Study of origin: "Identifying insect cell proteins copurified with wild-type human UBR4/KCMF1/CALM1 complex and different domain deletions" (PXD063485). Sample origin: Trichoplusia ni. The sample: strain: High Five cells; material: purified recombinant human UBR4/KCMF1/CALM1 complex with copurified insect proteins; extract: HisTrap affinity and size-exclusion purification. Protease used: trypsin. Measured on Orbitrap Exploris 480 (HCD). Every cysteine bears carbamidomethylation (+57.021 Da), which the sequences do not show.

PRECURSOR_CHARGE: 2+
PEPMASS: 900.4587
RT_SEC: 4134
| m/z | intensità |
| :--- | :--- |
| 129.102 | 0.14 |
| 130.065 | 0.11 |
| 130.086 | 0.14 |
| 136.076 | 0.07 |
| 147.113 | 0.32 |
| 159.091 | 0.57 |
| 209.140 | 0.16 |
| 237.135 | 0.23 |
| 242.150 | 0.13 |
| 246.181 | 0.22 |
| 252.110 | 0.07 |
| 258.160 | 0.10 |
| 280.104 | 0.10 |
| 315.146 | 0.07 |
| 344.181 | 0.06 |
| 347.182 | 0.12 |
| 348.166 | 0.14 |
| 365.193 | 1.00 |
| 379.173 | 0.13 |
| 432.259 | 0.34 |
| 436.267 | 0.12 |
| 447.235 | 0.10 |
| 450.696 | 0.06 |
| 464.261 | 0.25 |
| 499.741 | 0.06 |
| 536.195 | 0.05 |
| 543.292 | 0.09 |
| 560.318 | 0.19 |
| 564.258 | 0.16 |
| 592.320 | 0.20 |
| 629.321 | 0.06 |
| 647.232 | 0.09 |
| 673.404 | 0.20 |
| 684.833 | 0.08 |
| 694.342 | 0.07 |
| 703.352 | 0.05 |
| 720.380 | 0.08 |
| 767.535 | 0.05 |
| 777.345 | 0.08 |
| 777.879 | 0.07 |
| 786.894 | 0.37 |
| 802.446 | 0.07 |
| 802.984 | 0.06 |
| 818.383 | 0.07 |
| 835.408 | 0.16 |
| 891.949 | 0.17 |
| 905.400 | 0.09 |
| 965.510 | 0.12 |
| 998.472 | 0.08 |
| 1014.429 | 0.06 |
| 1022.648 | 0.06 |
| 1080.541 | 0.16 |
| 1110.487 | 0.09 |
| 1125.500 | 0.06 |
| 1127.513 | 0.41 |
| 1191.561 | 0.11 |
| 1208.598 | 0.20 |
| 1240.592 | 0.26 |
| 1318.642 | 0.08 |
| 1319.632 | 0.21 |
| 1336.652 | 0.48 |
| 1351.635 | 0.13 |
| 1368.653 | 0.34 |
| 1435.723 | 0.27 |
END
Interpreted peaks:
147.113 y1
246.181 y2
432.259 y3
560.318 y4
673.404 y5
802.446 y6
965.510 y7
1080.541 y8
1208.598 y9
1336.652 y10
1435.723 y11
786.894 y12^2
365.193 b3
464.261 b4
592.320 b5
720.380 b6
835.408 b7
998.472 b8
499.741 b8^2
1127.513 b9
564.258 b9^2
1240.592 b10
1368.653 b11
684.833 b11^2
777.879 b12^2
129.102 y1-H2O
130.086 y1-NH3
543.292 y4-NH3
1191.561 y9-NH3
1318.642 y10-H2O
1319.632 y10-NH3
347.182 b3-H2O
348.166 b3-NH3
447.235 b4-NH3
703.352 b6-NH3
818.383 b7-NH3
1110.487 b9-NH3
1351.635 b11-NH3
436.267 a4
891.949 p-NH3^2
209.140 internal HV-CO
237.135 internal HV
242.150 internal LQ
252.110 internal NH
315.146 internal QW
536.195 internal QDYE
136.076 Y immonium
159.091 W immonium
Proposed sequence: LNHVQQDYELQWVK [0.99]
Formula: C82H122N22O24; Theoretical neutral mass: 1798.9002 Da; Intensity explained: 88%; Bonds covered: 12 of 13; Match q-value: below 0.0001; Protein match: Kinesin-like protein KIF20B isoform X1 (LOC113499871, A0A7E5W7P1); Protein's organism: Trichoplusia ni